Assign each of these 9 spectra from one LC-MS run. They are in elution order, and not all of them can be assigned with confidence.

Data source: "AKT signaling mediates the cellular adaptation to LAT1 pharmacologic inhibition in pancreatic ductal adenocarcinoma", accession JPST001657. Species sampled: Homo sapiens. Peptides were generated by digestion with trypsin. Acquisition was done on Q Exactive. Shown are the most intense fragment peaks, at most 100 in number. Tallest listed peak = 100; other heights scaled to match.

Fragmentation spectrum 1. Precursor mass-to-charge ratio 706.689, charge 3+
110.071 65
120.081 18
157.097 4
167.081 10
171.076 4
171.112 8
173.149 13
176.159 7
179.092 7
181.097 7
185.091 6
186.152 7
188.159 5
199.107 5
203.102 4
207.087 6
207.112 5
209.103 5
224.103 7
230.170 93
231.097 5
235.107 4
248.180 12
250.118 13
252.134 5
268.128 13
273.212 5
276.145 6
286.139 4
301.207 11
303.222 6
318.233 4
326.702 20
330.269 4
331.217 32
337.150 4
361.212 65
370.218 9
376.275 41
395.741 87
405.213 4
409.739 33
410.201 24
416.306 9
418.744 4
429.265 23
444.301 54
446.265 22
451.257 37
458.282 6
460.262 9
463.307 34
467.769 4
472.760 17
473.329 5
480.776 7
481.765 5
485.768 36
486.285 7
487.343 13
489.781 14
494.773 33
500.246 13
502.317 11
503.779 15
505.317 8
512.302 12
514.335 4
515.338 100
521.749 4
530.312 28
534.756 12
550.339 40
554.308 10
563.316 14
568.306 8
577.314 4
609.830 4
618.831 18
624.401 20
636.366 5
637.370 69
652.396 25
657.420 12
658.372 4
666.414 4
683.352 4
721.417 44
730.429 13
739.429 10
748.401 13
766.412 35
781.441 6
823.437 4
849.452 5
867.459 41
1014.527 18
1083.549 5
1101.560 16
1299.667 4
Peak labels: 376.275 y1, 463.307 y2, 550.339 y3, 637.370 y4, 766.412 y5, 867.459 y6, 1014.527 y7, 1101.560 y8, 1299.667 y10, 331.217 b1, 444.301 b2, 515.338 b3, 652.396 b4, 326.702 b4^2+, 410.201 b5^2+, 748.401 y5-H2O, 849.452 y6-H2O, 1083.549 y8-H2O, 721.417 b5-H3PO4, 361.212 b5-H3PO4^2+, 409.739 b6-H3PO4^2+, 460.262 b7-H3PO4^2+, 500.246 b7-H2O^2+, 503.779 b8-H3PO4^2+, 577.314 b9-H3PO4^2+, 303.222 a1, 416.306 a2, 487.343 a3, 624.401 a4, 171.112 PT-CO internal, 181.097 PT-H2O internal, 199.107 PT internal, 203.102 TE-CO internal, 207.112 SF-CO internal, 209.103 AH internal, 231.097 TE internal, 235.107 SF internal, 268.128 PTS-H2O internal, 286.139 PTS internal, 110.071 H immonium, 120.081 F immonium, 230.170 whole tag
Proposed peptides:
1) (+229.16)-TIAHS(+79.97)PTSFTESSSK(+229.16), 0.98

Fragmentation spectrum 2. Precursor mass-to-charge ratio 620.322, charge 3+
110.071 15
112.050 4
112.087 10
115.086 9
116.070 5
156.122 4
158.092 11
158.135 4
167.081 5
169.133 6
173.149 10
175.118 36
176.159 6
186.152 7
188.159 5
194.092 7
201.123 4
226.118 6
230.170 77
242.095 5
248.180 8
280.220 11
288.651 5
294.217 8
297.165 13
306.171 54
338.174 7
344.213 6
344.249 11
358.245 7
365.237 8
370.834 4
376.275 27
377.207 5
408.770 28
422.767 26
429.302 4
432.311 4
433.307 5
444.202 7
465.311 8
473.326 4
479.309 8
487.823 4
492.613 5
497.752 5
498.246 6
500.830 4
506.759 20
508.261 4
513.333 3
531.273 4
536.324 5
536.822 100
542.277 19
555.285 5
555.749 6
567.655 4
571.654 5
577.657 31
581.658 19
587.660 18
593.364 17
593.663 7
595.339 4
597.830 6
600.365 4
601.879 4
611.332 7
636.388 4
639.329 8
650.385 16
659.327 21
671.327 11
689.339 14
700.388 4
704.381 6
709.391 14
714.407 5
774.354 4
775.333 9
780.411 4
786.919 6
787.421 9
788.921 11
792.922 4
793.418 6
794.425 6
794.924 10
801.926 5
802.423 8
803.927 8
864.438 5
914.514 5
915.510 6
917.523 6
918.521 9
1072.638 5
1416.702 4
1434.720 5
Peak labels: 175.118 y1, 294.217 b1^2+, 358.245 b2^2+, 422.767 b3^2+, 479.309 b4^2+, 1072.638 b5, 536.822 b5^2+, 593.364 b6^2+, 650.385 b7^2+, 158.092 y1-NH3, 689.339 y6-H3PO4, 587.660 p-H3PO4^3+, 112.087 R-NH3 immonium, 230.170 whole tag
Proposed peptides:
1) (+229.16)-K(+229.16)QELDLNS(+79.97)SMR, 0.70
2) (+229.16)-K(+229.16)QELDLNSS(+79.97)MR, 0.25
Same sequence; the site is what is uncertain.

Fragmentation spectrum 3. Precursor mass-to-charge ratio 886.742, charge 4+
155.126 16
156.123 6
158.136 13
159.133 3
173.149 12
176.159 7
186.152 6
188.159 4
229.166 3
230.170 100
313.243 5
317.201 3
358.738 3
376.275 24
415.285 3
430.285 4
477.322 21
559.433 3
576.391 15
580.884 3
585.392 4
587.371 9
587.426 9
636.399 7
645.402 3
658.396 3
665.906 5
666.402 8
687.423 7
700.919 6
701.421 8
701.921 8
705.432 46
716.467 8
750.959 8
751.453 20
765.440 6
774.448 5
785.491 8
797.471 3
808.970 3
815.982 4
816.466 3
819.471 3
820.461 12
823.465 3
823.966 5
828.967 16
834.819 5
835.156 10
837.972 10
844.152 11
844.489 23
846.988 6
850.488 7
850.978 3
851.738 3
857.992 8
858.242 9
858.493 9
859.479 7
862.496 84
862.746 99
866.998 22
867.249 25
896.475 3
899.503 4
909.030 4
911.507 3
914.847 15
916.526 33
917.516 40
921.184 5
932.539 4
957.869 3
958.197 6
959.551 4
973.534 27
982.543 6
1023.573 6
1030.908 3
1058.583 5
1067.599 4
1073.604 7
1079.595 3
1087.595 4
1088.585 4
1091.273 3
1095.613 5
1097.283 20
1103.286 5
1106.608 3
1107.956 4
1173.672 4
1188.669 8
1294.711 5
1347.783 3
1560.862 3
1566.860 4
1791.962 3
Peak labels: 376.275 y1, 477.322 y2, 576.391 y3, 705.432 y4, 819.471 y5, 916.526 y6, 665.906 y8^2+, 701.421 y9^2+, 750.959 y10^2+, 1023.573 y15^2+, 587.426 b1, 716.467 b2, 358.738 b2^2+, 687.423 y4-H2O, 899.503 y6-NH3, 785.491 b3-H3PO4, 636.399 b5-H3PO4^2+, 700.919 b6-H3PO4^2+, 765.440 b7-H3PO4^2+, 859.479 b9-H3PO4^2+, 973.534 b11-H3PO4^2+, 1058.583 b13-H3PO4^2+, 559.433 a1, 585.392 VAGK(+229.16) internal, 230.170 whole tag, 666.402 y8^2+ M+1, 701.921 y9^2+ M+1
Proposed peptides:
1) (+229.16)-K(+229.16)ES(+79.97)K(+229.16)EEETSIDVAGK(+229.16)PNEVTK(+229.16), 0.98

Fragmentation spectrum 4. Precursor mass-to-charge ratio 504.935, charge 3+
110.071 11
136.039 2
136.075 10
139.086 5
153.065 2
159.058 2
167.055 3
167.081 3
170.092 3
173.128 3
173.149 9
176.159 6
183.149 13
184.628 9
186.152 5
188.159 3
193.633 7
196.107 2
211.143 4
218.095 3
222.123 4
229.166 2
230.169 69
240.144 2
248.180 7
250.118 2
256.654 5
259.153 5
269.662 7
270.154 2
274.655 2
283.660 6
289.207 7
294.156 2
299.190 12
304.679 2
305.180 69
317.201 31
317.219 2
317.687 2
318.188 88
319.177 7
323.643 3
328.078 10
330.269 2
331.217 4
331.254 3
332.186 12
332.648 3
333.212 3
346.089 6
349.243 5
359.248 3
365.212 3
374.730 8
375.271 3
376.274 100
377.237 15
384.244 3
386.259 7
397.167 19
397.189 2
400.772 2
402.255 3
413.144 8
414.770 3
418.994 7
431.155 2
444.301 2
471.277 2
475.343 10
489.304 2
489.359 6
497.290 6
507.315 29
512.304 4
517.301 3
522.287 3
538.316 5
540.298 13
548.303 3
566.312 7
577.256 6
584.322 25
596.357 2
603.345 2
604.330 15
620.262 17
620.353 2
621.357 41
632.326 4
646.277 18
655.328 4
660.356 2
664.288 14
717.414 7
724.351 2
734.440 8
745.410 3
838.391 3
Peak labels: 376.274 y1, 507.315 y2, 621.357 y3, 734.440 y4, 397.167 b1, 359.248 y1-NH3, 489.304 y2-H2O, 603.345 y3-H2O, 604.330 y3-NH3, 717.414 y4-NH3, 497.290 b3-H3PO4, 577.256 b3-H2O, 584.322 b4-H3PO4, 664.288 b4-H2O, 230.169 whole tag
Proposed peptides:
1) (+229.16)-S(+79.97)PTSPLNMK(+229.16), 0.90

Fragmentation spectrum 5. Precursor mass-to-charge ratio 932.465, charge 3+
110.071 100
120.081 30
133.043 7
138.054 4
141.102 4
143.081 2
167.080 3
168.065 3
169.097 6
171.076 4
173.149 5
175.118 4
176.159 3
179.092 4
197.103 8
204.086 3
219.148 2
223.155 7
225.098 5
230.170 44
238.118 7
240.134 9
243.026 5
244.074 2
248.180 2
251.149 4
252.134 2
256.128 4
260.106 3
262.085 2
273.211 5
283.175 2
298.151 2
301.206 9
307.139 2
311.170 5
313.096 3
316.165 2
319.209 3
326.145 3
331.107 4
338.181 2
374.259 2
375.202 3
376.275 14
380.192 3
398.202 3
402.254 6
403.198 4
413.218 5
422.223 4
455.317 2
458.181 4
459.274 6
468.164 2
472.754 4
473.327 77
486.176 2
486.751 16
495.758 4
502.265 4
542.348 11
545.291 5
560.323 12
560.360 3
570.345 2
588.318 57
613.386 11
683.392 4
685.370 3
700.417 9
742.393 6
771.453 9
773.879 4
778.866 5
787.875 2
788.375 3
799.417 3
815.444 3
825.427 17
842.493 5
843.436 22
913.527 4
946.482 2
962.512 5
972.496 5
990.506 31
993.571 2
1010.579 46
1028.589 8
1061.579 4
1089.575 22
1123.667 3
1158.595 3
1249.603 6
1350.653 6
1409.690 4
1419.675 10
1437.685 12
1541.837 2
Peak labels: 376.275 y1, 473.327 y2, 301.206 b1, 402.254 b2, 459.274 b3, 588.318 b4, 685.370 b5, 742.393 b6, 843.436 b7, 990.506 b8, 1089.575 b9, 1249.603 b10, 1350.653 b11, 1437.685 b12, 787.875 b13^2+, 455.317 y2-H2O, 542.348 y3-H3PO4, 613.386 y4-H3PO4, 700.417 y5-H3PO4, 771.453 y6-H3PO4, 842.493 y7-H3PO4, 913.527 y8-H3PO4, 1010.579 y9-H3PO4, 1123.667 y10-H3PO4, 825.427 b7-H2O, 972.496 b8-H2O, 1419.675 b12-H2O, 778.866 b13-H2O^2+, 273.211 a1, 374.259 a2, 560.323 a4, 815.444 a7, 962.512 a8, 1061.579 a9, 1409.690 a12, 141.102 PA-CO internal, 143.081 AA internal, 169.097 PA internal, 197.103 SH-CO internal, 223.155 HL-CO internal, 225.098 SH internal, 238.118 PGT-H2O internal, 240.134 PAA internal, 244.074 C(+57.02)T-H2O internal, 251.149 HL internal, 256.128 PGT internal, 260.106 VC(+57.02) internal, 262.085 C(+57.02)T internal, 311.170 PAAA internal, 326.145 TSH internal, 338.181 SHL internal, 398.202 PAAAS internal, 403.198 PGTF internal, 486.176 C(+57.02)TSH internal, 502.265 PGTFV internal, 110.071 H immonium, 120.081 F immonium, 133.043 C(cam) immonium, 230.170 whole tag, 788.375 b13^2+ M+1
Proposed peptides:
1) (+229.16)-ATGEPGTFVC(+57.02)TSHLPAAASAS(+79.97)PK(+229.16), 0.75
2) (+229.16)-ATGEPGTFVC(+57.02)TSHLPAAAS(+79.97)ASPK(+229.16), 0.25
Same sequence; the site is what is uncertain.

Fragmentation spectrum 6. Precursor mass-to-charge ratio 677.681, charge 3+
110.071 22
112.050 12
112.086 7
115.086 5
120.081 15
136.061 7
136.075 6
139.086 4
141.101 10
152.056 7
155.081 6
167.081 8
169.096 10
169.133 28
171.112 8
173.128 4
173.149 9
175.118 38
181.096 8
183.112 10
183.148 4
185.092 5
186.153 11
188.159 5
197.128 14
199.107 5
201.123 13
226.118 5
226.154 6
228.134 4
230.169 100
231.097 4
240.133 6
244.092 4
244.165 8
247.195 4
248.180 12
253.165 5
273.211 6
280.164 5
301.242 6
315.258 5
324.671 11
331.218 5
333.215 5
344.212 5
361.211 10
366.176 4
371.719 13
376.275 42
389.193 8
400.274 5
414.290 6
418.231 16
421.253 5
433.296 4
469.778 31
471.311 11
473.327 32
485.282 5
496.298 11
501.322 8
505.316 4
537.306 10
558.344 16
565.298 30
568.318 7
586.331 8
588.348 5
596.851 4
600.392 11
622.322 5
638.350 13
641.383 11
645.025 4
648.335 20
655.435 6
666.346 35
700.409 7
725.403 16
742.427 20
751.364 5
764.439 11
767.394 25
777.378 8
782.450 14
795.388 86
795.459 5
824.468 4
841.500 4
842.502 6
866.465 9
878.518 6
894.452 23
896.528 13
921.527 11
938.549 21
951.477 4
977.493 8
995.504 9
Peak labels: 175.118 y1, 331.218 y2, 361.211 b1, 418.231 b2, 565.298 b3, 666.346 b4, 795.388 b5, 894.452 b6, 995.504 b7, 641.383 y6-H3PO4, 742.427 y7-H3PO4, 371.719 y7-H3PO4^2+, 841.500 y8-H3PO4, 421.253 y8-H3PO4^2+, 938.549 y9-H3PO4, 469.778 y9-H3PO4^2+, 648.335 b4-H2O, 777.378 b5-H2O, 977.493 b7-H2O, 333.215 a1, 537.306 a3, 638.350 a4, 767.394 a5, 866.465 a6, 645.025 p-H3PO4^3+, 112.086 R-NH3 immonium, 120.081 F immonium, 230.169 whole tag
Proposed peptides:
1) (+229.16)-MGFTEVTPVTGAS(+79.97)LRR, 0.90
2) (+229.16)-MGFTEVTPVT(+79.97)GASLRR, 0.10
Same sequence; the site is what is uncertain.

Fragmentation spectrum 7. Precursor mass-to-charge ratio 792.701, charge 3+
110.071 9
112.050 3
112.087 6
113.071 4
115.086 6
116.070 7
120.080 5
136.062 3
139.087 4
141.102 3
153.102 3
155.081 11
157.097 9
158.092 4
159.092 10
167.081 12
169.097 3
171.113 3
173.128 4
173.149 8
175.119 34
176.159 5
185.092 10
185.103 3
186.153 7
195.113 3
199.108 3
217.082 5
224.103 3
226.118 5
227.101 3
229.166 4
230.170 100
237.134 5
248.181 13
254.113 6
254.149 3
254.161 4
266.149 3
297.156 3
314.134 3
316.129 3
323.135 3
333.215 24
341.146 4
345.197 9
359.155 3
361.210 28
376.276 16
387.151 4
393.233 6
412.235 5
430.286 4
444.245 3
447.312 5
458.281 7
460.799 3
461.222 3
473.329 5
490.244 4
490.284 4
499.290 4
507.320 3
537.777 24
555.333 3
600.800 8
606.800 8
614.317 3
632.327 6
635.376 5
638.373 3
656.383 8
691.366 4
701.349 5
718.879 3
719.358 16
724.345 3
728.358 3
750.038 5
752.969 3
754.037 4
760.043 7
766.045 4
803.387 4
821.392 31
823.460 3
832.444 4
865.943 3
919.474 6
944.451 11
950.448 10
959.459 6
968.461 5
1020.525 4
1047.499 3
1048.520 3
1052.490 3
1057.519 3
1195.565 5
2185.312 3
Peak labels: 175.119 y1, 490.244 y3, 724.345 y5, 821.392 y6, 537.777 y8^2+, 361.210 b1, 632.327 b4, 719.358 b5, 832.444 b6, 919.474 b7, 1048.520 b8, 158.092 y1-NH3, 803.387 y6-H2O, 1057.519 y8-NH3, 959.459 y17-H3PO4^2+, 614.317 b4-H2O, 701.349 b5-H2O, 333.215 a1, 691.366 a5, 1020.525 a8, 760.043 p-H3PO4^3+, 359.155 PSSS internal, 112.087 R-NH3 immonium, 120.080 F immonium, 159.092 W immonium, 230.170 whole tag
Proposed peptides:
1) (+229.16)-MPSSSLSESS(+79.97)PRPSFWER, 0.85
2) (+229.16)-MPSSSLSES(+79.97)SPRPSFWER, 0.10
Same sequence; the site is what is uncertain.

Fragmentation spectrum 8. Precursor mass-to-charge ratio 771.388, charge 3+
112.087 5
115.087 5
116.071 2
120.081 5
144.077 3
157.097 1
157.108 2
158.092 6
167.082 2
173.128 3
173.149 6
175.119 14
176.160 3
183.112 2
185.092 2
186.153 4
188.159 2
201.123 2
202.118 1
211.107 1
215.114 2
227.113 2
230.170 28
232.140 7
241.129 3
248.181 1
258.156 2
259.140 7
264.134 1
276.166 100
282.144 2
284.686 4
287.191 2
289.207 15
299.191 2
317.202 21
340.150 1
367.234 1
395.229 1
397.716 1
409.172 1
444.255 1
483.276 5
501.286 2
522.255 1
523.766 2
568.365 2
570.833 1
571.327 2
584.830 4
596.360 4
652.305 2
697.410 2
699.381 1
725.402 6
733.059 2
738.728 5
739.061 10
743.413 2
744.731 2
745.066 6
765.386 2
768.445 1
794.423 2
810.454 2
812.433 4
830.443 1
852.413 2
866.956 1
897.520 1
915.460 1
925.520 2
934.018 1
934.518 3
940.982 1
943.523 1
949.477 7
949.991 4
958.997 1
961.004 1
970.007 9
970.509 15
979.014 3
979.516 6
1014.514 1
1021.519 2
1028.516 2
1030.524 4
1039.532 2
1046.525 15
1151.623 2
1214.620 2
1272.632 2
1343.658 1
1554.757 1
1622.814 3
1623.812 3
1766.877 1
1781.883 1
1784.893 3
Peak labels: 175.119 y1, 276.166 y2, 652.305 y6, 765.386 y7, 852.413 y8, 949.477 y9, 1046.525 y10, 523.766 y10^2+, 317.202 b1, 501.286 b3, 743.413 b5, 830.443 b6, 943.523 b7, 157.108 y1-H2O, 158.092 y1-NH3, 258.156 y2-H2O, 259.140 y2-NH3, 1028.516 y10-H2O, 483.276 b3-H2O, 596.360 b4-H2O, 725.402 b5-H2O, 812.433 b6-H2O, 925.520 b7-H2O, 584.830 b9-H3PO4^2+, 810.454 b14-H3PO4^2+, 970.007 b17-H3PO4^2+, 289.207 a1, 738.728 p-H3PO4^3+, 157.097 PS-CO internal, 167.082 PS-H2O internal, 173.128 SL-CO internal, 183.112 SL-H2O internal, 185.092 PS internal, 201.123 SL internal, 264.134 PPS-H2O internal, 282.144 PPS internal, 395.229 PPSL internal, 112.087 R-NH3 immonium, 120.081 F immonium, 230.170 whole tag, 739.061 p-H3PO4^3+ M+1, 970.509 b17-H3PO4^2+ M+1
Proposed peptides:
1) (+229.16)-SPSLESLS(+79.97)RPPSLGFGDTR, 0.75
2) (+229.16)-SPSLES(+79.97)LSRPPSLGFGDTR, 0.25
Same sequence; the site is what is uncertain.

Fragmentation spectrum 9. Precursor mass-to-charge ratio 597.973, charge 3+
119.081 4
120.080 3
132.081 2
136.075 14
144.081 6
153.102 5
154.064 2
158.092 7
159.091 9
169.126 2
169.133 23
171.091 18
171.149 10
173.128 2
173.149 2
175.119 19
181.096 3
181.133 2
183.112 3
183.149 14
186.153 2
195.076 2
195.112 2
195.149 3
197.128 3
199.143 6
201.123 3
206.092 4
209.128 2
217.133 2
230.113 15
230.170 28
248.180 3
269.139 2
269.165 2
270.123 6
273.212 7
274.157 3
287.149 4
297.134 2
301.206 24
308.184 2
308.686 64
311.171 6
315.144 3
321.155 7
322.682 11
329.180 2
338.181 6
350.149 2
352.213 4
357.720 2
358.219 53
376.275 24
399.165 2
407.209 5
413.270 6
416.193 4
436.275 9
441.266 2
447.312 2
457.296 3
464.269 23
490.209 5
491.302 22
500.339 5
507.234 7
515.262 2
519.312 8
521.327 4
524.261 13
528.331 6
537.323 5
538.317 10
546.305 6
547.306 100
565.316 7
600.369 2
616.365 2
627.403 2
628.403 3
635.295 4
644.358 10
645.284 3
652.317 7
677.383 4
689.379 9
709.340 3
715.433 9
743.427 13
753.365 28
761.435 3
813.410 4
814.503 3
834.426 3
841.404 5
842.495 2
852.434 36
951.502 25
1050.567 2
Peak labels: 175.119 y1, 338.181 y2, 524.261 y3, 652.317 y4, 753.365 y5, 852.434 y6, 951.502 y7, 1050.567 y8, 301.206 b1, 464.269 b2, 645.284 b3, 841.404 b5, 158.092 y1-NH3, 321.155 y2-NH3, 507.234 y3-NH3, 635.295 y4-NH3, 834.426 y6-H2O, 547.306 b3-H3PO4, 644.358 b4-H3PO4, 743.427 b5-H3PO4, 842.495 b6-H3PO4, 273.212 a1, 436.275 a2, 813.410 a5, 565.316 p-H3PO4^3+, 169.133 PV-CO internal, 171.149 VV-CO internal, 173.128 VT-CO internal, 183.112 VT-H2O internal, 197.128 PV internal, 199.143 VV internal, 201.123 VT internal, 230.113 TQ internal, 287.149 QW-CO internal, 311.171 VTQ-H2O internal, 315.144 QW internal, 329.180 VTQ internal, 350.149 WY internal, 416.193 TQW internal, 515.262 VTQW internal, 136.075 Y immonium, 159.091 W immonium, 230.170 whole tag
Proposed peptides:
1) (+229.16)-AYT(+79.97)PVVVTQWYR, 0.99